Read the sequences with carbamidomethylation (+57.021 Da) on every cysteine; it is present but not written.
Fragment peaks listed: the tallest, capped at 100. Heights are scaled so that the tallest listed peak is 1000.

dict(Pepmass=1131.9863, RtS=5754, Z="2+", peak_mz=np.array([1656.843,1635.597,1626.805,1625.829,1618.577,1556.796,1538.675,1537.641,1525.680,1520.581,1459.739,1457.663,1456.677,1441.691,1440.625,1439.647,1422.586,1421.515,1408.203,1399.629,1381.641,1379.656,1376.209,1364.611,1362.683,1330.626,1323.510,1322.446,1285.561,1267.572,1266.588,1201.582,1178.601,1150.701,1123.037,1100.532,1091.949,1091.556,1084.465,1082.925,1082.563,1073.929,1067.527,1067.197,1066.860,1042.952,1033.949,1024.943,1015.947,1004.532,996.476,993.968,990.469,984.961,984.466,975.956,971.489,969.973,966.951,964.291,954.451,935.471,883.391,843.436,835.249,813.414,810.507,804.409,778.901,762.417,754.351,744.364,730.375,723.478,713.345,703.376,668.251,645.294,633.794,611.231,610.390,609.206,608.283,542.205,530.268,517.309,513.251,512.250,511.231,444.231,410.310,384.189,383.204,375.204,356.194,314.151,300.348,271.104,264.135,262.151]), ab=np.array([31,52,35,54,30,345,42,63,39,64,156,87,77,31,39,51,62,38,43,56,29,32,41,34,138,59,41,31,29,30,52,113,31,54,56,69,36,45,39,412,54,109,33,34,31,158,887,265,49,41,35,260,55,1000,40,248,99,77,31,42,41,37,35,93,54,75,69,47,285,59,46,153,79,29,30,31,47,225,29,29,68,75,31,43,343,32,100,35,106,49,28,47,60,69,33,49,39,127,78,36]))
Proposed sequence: AGS(+79.97)PFS(+79.97)PPPSSSSLTGEAAISR
Posterior probability: 99%
Modified residues: phosphorylation on S3 and phosphorylation on S6
Chemical formula: C90H145N25O39P2
Calculated mass: 2261.9607 Da
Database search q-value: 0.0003
Protein match: PDZ and LIM domain protein 2 (PDLIM2, Q96JY6)
Organism: Homo sapiens
Measured neutral mass: 2261.958 Da
Peak labels: y2 262.151, y5 517.309, y7 703.376, y8 804.409, y10 1004.532, y11 1091.556, y12 1178.601, y14 1362.683, y15 1459.739, y15++ 730.375, y16 1556.796, y16++ 778.901, y19++ 984.466, y17-H3PO4 1625.829, y17-H3PO4++ 813.414, y19-H3PO4++ 935.471, y19-NH3++ 975.956, b6-H3PO4 609.206

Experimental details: Sample source (organism): Homo sapiens. Recorded for this sample: strain: Jurkat (CD22BBz CAR clone) co-incubated with NALM6; material: cells; time: 15 min co-incubation; extract: phosphopeptides (TiO2 and Fe-NTA enrichment); fraction: high pH fraction 6. Enzymatic digestion was performed using trypsin. Setup: Q Exactive HF-X, HCD.